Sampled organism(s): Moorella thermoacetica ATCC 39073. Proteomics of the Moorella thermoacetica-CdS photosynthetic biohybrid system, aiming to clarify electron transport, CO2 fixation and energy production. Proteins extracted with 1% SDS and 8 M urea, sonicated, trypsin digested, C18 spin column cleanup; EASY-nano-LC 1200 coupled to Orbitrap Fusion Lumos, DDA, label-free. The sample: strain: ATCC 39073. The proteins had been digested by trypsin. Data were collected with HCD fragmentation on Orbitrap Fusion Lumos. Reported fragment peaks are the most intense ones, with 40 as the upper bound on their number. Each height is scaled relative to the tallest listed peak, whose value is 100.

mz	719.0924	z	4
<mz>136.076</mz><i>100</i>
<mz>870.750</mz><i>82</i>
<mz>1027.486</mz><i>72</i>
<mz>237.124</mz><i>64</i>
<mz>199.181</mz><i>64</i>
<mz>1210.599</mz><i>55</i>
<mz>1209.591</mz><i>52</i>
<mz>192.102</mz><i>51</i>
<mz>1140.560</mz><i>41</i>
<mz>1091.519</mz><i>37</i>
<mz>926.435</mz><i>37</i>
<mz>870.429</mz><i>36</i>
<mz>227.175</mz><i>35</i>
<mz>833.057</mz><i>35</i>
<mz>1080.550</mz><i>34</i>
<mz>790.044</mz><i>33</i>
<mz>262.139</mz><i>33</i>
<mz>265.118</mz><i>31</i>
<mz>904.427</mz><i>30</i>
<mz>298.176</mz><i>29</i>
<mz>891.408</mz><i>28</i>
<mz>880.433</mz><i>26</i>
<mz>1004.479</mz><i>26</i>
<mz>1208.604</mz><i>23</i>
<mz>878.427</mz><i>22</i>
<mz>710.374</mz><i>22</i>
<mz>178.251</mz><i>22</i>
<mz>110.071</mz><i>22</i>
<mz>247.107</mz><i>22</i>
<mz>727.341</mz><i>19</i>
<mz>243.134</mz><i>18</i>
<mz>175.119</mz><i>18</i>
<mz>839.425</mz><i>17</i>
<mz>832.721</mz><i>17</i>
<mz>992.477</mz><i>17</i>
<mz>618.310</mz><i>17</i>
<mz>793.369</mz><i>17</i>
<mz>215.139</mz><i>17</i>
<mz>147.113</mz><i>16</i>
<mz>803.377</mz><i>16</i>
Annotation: y(1) (147.113), y(2) (262.139), y(5) (618.310), y(8) (891.408), y(9) (1004.479), y(10) (1091.519), y(14)(2+) (793.369), y(22)(3+) (832.721), b(2) (265.118), b(18)(2+) (1027.486), b(2)-H2O (247.107), b(16)-H2O(2+) (926.435), a(2) (237.124), int TL (215.139), int LE (243.134), imm. H (110.071), imm. Y (136.076), y(22)(3+) 13C (833.057)
Best match: YTLEVERPDGQVEEHSLASDEQVDK 0.90
Formula: C121H189N33O48
Intensity explained: 45%
Backbone bonds with an ion: 10 of 24
Protein match: DUF4342 domain-containing protein (Moth_0602, Q2RKV7)
Protein positions: 120-144